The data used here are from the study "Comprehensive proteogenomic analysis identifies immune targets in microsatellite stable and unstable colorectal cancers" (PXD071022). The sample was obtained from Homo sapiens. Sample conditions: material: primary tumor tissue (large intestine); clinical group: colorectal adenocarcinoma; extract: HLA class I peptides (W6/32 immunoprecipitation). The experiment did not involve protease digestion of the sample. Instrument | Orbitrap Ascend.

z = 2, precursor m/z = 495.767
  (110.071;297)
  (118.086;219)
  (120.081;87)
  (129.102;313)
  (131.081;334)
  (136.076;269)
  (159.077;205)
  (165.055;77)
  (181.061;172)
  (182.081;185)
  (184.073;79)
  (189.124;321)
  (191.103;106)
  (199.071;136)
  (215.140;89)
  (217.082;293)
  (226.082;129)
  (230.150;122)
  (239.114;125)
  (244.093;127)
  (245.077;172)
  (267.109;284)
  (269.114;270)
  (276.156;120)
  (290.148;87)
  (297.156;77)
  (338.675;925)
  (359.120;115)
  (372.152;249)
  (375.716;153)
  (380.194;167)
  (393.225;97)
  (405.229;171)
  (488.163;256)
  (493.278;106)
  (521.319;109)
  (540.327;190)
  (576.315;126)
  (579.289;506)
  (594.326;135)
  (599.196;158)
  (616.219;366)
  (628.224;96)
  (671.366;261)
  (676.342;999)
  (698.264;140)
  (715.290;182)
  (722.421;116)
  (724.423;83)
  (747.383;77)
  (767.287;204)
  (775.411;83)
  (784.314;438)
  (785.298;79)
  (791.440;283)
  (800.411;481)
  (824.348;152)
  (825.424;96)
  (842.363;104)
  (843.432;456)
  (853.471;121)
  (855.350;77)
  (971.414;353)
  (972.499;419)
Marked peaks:
110.071 → immonium H
267.109 → b2
791.440 → b7-H2O
269.114 → y2
136.076 → immonium Y
182.081 → y1
405.229 → b7 2+
380.194 → b3
594.326 → b5
576.315 → b5-H2O
239.114 → a2
853.471 → y7
722.421 → b6
493.278 → b4
724.423 → y6
Rank 1: HEILTKSY - confident
Chemical formula: C45H71N11O14 | Calculated mass: 989.5182 Da | Intensity explained: 20% | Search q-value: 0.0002 | Protein match: Protein CIP2A (CIP2A, Q8TCG1) | Position in protein: 724-731 | Organism: Homo sapiens | Measured neutral mass: 989.519 Da
Likely also present: DENEQVSAV (2+), giving y1 118.086, y2 189.124, b2 245.077, y3 276.156, b3 359.120, b4 488.163, b5 616.219, b6 715.290